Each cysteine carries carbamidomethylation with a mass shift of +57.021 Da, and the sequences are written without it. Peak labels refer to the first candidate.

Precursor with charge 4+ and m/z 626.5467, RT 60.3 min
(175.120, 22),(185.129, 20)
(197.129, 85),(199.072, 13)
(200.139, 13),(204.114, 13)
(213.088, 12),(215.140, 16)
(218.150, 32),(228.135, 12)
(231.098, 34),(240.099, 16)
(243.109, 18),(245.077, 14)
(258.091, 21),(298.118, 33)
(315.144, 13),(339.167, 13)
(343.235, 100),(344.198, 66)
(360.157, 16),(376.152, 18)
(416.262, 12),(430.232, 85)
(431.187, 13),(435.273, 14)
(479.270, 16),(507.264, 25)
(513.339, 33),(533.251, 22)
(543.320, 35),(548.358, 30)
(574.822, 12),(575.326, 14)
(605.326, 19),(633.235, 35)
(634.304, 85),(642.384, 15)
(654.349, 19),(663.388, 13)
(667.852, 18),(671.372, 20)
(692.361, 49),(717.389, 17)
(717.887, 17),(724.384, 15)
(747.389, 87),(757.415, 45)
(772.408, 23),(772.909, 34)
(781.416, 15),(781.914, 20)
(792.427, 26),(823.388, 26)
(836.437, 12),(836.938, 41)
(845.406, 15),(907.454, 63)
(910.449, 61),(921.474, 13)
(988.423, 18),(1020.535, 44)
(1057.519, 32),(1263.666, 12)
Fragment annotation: y3 +PVK (343.235); y5 +GI (513.339); y6 +E (642.384); y7 +D (757.415); b3 +GGQ (243.109); b9 (988.423)
Proposed peptide: GGQPCPYDIVQESSEVDEGIPVK - very likely
Chemical formula: C107H167N27O40S
Calculated monoisotopic mass: 2502.1584 Da
Matched intensity: 13%
Observed mass: 2502.158 Da
Order not fixed by the main ion series: G1-Q3, P4-I9, V10-V16, G19-I20, P21-K23

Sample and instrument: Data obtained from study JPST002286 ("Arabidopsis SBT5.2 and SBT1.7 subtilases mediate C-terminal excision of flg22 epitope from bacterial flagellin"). The sample: organism: Arabidopsis thaliana; strain: Columbia; material: submerged culture medium; genotype: wild type; medium: B5 liquid medium with 1% sucrose; extract: Lys-C/trypsin digest. Enzyme used for proteolysis: trypsin. Acquired on Q Exactive with HCD.